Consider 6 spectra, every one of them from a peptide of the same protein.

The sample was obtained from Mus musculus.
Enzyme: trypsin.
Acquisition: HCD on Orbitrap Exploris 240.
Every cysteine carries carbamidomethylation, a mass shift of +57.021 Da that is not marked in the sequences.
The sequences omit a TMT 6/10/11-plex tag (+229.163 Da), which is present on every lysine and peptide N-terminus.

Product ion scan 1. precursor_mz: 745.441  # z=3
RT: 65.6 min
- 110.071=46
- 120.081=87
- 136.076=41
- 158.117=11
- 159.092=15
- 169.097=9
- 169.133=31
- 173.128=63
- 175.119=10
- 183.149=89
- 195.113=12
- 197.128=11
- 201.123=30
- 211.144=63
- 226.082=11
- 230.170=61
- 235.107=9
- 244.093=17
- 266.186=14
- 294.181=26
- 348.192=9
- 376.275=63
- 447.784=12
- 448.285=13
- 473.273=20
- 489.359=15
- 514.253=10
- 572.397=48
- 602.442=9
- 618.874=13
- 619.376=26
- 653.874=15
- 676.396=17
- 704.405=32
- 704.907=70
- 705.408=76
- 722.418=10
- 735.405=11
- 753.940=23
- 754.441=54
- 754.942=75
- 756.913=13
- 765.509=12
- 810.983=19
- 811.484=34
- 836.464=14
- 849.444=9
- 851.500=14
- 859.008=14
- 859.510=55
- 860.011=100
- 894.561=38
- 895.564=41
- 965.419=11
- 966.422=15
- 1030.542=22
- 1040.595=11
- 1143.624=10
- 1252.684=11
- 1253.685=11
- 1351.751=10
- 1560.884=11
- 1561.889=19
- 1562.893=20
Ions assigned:
376.275,y1
489.359,y2
602.442,y3
765.509,y4
473.273,b4++
653.874,b7++
735.405,b8++
120.081,imm. F
136.076,imm. Y
230.170,intact tag
Peptide call: NEKDLTFYYLIK (confident, 99%)

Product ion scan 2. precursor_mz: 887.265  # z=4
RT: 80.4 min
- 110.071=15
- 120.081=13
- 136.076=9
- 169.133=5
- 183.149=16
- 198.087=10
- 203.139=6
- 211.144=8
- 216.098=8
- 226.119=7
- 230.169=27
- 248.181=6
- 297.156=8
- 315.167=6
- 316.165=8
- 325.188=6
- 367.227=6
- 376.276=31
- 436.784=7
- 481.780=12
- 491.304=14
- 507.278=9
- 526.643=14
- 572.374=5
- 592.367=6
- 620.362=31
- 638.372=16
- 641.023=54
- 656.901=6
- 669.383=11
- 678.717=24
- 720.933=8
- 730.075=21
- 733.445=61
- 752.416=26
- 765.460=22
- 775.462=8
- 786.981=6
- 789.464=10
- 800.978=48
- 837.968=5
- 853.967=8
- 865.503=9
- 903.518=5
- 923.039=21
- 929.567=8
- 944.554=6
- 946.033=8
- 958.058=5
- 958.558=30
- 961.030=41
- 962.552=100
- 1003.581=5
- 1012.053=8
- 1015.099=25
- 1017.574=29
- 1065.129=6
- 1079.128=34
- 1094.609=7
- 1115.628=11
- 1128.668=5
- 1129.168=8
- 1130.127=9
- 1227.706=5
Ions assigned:
376.276,y1
491.304,y2
638.372,y3
752.416,y4
865.503,y5
962.552,y6
481.780,y6++
507.278,b2
620.362,b3
733.445,b4
929.567,b6
1115.628,b8
765.460,b10++
800.978,b11++
923.039,b13++
958.558,b14++
1015.099,b15++
1079.128,b16++
1128.668,b17++
1227.706,b19-NH3++
592.367,a3
183.149,int(LP-CO)
198.087,int(NT-H2O)
211.144,int(LP)
216.098,int(NT)
297.156,int(VNT-H2O)
315.167,int(VNT)
316.165,int(APF)
325.188,int(PLN)
120.081,imm. F
136.076,imm. Y
230.169,intact tag
1129.168,b17++ isotope
Peptide call: YNILPVADGKAPFALQVNTLPLNFDK (confident, 99%)

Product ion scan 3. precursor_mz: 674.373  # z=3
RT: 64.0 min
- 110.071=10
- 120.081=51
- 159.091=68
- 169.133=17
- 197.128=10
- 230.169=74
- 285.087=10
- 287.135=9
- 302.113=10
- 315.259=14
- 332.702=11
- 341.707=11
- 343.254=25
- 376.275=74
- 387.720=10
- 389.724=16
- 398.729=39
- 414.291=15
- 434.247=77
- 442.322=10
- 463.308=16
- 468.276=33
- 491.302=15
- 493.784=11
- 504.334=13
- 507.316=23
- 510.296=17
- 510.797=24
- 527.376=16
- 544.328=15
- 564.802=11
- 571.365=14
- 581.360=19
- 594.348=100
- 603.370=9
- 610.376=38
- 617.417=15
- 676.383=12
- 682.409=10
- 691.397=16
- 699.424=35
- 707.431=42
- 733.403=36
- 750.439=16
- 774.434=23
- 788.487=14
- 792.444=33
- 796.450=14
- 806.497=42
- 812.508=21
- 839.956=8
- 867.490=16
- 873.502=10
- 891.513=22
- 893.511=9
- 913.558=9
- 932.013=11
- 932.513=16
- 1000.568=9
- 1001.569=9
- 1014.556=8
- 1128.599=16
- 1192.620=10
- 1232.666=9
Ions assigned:
376.275,y1
507.316,y2
594.348,y3
707.431,y4
893.511,y5
468.276,b2
581.360,b3
682.409,b4
341.707,b4++
796.450,b5
398.729,b5++
867.490,b6
434.247,b6++
1014.556,b7
1128.599,b8
564.802,b8++
332.702,b4-H2O++
389.724,b5-H2O++
287.135,int(TNA)
110.071,imm. H
120.081,imm. F
159.091,imm. W
230.169,intact tag
Peptide call: THITNAFNWLSMK (confident, 99%)
Likely also present: NISFTVWDVGGQDK (3+, m/z 675.37): y2 491.302, b3 544.328, y4 676.383, b4 691.397, y5 733.403, b5 792.444, b6 891.513, b8 1192.620

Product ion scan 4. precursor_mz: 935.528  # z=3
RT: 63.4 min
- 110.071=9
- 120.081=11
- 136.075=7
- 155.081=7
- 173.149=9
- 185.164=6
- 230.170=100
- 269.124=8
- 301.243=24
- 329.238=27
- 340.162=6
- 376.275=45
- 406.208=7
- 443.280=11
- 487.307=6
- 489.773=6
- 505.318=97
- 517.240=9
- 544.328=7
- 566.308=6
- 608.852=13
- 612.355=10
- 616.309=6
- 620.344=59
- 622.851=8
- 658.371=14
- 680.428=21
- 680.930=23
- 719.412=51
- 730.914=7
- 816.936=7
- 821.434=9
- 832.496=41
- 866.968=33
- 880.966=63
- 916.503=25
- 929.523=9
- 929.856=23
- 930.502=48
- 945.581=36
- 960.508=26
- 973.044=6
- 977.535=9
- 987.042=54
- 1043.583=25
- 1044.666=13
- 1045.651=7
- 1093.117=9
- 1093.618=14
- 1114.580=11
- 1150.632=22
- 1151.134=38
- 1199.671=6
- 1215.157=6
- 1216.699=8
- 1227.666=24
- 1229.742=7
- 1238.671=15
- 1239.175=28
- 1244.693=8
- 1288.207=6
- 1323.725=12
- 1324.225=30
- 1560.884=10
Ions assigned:
376.275,y1
505.318,y2
620.344,y3
719.412,y4
832.496,y5
945.581,y6
1560.884,y12
1238.671,y20++
329.238,b1
443.280,b2
544.328,b3
658.371,b4
821.434,b5
977.535,b6
566.308,b8++
1244.693,b9
622.851,b9++
816.936,b13++
880.966,b14++
930.502,b15++
987.042,b16++
1043.583,b17++
1093.117,b18++
1150.632,b19++
1215.157,b20++
487.307,y2-H2O
960.508,b6-NH3
1114.580,b8-NH3
1227.666,b9-NH3
1323.725,b10-H2O
301.243,a1
1216.699,a9
929.523,precursor-H2O+++
929.856,precursor-NH3+++
155.081,int(PG)
517.240,int(PFSGQ)
616.309,int(PFSGQV)
120.081,imm. F
136.075,imm. Y
230.170,intact tag
1093.618,b18++ isotope
1151.134,b19++ isotope
1239.175,y20++ isotope
Peptide call: VNTNYRPGLPFSGQVLLVDEK (confident, 99%)

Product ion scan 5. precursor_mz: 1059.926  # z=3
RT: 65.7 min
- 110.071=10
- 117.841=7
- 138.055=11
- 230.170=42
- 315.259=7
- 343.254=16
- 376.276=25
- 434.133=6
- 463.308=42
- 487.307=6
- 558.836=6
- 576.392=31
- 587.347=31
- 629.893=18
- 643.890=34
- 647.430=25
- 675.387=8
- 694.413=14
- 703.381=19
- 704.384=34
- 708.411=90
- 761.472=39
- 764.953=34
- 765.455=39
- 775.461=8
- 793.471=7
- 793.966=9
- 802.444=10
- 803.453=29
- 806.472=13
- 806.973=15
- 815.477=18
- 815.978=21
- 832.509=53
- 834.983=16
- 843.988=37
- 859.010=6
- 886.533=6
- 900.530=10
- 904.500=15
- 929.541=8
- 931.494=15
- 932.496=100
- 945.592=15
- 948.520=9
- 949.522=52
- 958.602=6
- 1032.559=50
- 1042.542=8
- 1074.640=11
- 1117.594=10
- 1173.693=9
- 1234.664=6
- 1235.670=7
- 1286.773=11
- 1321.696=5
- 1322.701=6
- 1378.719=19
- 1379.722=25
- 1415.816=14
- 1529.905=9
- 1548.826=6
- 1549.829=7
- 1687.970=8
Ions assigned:
376.276,y1
463.308,y2
576.392,y3
647.430,y4
761.472,y5
832.509,y6
945.592,y7
1074.640,y8
1234.664,y9
1321.696,y10
1378.719,y11
1548.826,y13
343.254,b1
958.602,b4
558.836,b6++
1173.693,b7
587.347,b7++
1286.773,b8
643.890,b8++
1415.816,b9
708.411,b9++
764.953,b10++
815.477,b11++
843.988,b12++
900.530,b13++
806.472,b11-H2O++
834.983,b12-H2O++
315.259,a1
434.133,int(GSCE)
487.307,int(KE)
230.170,intact tag
765.455,b10++ isotope
806.973,b11-H2O++ isotope
815.978,b11++ isotope
1235.670,y9 isotope
1322.701,y10 isotope
1379.722,y11 isotope
1549.829,y13 isotope
Peptide call: IKEEGTGIELTGIGSCEIANALSK (confident, 99%)

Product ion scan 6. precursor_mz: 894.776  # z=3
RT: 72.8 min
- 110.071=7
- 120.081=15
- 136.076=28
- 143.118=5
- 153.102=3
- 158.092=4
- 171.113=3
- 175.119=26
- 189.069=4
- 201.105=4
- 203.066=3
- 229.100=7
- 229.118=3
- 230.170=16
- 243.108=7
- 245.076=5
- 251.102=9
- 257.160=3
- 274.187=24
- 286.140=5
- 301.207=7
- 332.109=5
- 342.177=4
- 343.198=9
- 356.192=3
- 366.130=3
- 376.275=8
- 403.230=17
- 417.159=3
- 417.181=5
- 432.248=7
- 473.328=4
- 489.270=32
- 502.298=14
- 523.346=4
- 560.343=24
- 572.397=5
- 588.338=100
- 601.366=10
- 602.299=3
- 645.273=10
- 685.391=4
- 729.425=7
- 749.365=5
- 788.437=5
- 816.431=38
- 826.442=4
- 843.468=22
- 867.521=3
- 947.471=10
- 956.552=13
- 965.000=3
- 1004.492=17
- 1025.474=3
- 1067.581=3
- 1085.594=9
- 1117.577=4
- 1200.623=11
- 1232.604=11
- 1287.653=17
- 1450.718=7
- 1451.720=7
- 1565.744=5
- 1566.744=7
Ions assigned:
175.119,y1
274.187,y2
403.230,y3
502.298,y4
601.366,y5
729.425,y6
843.468,y7
956.552,y8
1085.594,y9
1200.623,y10
1287.653,y11
1450.718,y12
1565.744,y13
301.207,b1
432.248,b2
489.270,b3
588.338,b4
685.391,b5
816.431,b6
947.471,b7
1004.492,b8
1117.577,b9
1232.604,b10
158.092,y1-NH3
257.160,y2-NH3
826.442,y7-NH3
1067.581,y9-H2O
560.343,a4
788.437,a6
143.118,int(GL-CO)
171.113,int(GL)
189.069,int(MG)
201.105,int(PM-CO)
203.066,int(SD)
229.100,int(PM)
229.118,int(LD)
243.108,int(NQ)
245.076,int(DE)
251.102,int(YS)
286.140,int(GLD)
332.109,int(SDE)
342.177,int(NQV)
356.192,int(INQ)
366.130,int(DYS)
417.159,int(PMMG)
417.181,int(MGLD)
645.273,int(PMMGLD)
136.076,imm. Y
230.170,intact tag
1451.720,y12 isotope
1566.744,y13 isotope
Peptide call: AMGVPMMGLDYSDEINQVVEVR (confident, 99%)

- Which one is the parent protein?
  Pregnancy zone protein (Pzp, Q61838).

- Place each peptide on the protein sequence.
  IKEEGTGIELTGIGSCEIANALSK (325-348), VNTNYRPGLPFSGQVLLVDEK (354-374), NEKDLTFYYLIK (488-499), AMGVPMMGLDYSDEINQVVEVR (719-740), THITNAFNWLSMK (1074-1086), YNILPVADGKAPFALQVNTLPLNFDK (1348-1373).

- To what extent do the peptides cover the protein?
  8% coverage, from 118 of 1495 residues.